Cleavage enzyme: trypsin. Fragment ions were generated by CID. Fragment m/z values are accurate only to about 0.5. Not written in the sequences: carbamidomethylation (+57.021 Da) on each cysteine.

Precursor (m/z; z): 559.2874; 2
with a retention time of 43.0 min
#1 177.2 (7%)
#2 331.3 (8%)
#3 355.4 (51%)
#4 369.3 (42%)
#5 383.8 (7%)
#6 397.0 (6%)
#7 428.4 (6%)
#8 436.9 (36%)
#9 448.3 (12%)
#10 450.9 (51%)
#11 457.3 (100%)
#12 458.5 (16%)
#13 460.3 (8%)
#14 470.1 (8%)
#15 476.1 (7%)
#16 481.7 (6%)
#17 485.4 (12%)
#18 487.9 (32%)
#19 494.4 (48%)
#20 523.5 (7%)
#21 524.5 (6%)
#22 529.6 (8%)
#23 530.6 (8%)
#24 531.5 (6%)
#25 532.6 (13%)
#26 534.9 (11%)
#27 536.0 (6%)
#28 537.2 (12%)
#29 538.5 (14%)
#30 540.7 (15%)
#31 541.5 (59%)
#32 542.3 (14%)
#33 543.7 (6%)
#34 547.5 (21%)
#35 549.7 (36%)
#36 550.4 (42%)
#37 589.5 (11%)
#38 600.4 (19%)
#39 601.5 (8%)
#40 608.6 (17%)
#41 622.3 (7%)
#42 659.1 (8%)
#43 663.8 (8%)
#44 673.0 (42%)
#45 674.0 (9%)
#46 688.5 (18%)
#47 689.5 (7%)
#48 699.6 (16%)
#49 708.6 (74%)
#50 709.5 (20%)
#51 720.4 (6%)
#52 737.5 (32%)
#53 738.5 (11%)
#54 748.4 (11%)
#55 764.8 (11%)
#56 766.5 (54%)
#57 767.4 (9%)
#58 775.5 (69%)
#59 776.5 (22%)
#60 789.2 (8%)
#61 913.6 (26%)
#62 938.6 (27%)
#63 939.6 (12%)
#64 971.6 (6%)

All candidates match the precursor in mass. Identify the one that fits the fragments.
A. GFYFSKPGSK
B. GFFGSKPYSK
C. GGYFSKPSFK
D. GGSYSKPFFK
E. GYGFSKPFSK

The peptide is GFFGSKPYSK (B). Matched b and y ions per candidate: 4 for A, 11 for B, 4 for C, 4 for D and 4 for E.

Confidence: very high, 99%
Fragment ions: [(177.2, "a2"), (355.4, "y6^2+"), (383.8, "y7^2+"), (457.3, "y8^2+"), (494.4, "y4"), (550.4, "precursor-18^2+"), (622.3, "y5"), (748.4, "y7-18"), (766.5, "y7"), (767.4, "y7 13C"), (913.6, "y8"), (971.6, "b9")]